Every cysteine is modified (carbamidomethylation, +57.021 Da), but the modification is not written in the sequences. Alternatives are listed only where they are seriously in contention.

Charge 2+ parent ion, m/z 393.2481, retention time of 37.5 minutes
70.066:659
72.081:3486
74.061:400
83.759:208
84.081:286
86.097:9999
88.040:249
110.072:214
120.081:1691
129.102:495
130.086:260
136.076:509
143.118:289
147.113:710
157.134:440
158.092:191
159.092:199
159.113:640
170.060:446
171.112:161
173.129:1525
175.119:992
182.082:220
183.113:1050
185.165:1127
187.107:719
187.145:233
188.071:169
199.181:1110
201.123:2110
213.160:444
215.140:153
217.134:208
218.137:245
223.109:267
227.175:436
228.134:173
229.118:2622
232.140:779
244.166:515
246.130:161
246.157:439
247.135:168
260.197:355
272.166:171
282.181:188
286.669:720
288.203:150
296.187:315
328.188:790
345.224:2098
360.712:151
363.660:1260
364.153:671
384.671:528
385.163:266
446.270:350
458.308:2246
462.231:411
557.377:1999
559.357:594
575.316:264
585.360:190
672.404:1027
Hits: {"LDVLLGR": 0.99}
Mods: none
Chemical formula: C35H64N10O10
Backbone bonds with an ion: 6 of 6
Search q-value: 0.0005
Protein match: ZP domain-containing protein (PSYICH_LOCUS11444, A0A9P0D5U5)
Position in protein: 761-767
Organism: Psylliodes chrysocephalus
Precursor neutral mass: 784.482 Da
Stretches of unproven order: none
Annotation:
y1 175.12
y2 232.14
y3 345.22
y4 458.31
y5 557.38
y6 672.40
b2 229.12
b3 328.19
y1-17 158.09
a2 201.12
int LG-28 143.12
int LG 171.11
int VL-28 185.17
int LL-28 199.18
int VL 213.16
int LL 227.18
imm. V 72.08
imm. L/I 86.10
imm. D 88.04

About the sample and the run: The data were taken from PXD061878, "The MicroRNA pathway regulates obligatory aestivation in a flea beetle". The sample derives from Psylliodes chrysocephalus. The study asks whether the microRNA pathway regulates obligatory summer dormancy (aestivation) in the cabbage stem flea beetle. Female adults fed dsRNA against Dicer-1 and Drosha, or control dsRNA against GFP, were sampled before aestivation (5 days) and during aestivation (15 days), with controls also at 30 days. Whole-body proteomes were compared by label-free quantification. Recorded for this sample: material: whole body, adult females (pool of 4). Proteins were cut into peptides with trypsin. Spectra from Q Exactive, fragmentation method HCD.